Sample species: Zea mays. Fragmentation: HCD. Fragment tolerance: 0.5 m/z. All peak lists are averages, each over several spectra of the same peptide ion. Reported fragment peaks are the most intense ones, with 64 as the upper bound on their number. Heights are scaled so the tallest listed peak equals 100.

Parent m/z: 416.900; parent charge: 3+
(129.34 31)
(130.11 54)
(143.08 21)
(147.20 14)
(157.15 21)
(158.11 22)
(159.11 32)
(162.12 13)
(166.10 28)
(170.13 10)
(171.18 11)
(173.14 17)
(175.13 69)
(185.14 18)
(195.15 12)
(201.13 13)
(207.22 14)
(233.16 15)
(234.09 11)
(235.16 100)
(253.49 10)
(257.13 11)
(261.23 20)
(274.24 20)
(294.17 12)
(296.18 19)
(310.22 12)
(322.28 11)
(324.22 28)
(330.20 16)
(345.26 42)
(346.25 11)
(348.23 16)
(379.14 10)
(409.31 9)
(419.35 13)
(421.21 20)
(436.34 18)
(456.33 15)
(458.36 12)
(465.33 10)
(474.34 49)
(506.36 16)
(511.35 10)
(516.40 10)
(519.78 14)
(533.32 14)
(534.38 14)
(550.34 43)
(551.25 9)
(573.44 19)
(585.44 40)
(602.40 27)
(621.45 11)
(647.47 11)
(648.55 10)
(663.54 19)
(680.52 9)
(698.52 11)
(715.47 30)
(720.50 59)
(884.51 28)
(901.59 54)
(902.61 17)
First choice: LPHWLQEAVR (99%)
PTMs: none
Chemical formula: C58H89N17O14
Cleavages seen: 8 of 9
Order not shown by the fragments: L1-P2
Ion assignments:
- y1-H2O, 157.15
- y1-NH3, 158.11
- W immonium, 159.11
- y1, 175.13
- y2, 274.24
- b5 2+, 324.22
- b3-H2O, 330.20
- y3, 345.26
- b3, 348.23
- y4-H2O, 456.33
- y4, 474.34
- a4, 506.36
- y8 2+, 519.78
- b4, 534.38
- y5, 602.40
- b5, 647.47
- y6, 715.47
- y7, 901.59
- y7 13C, 902.61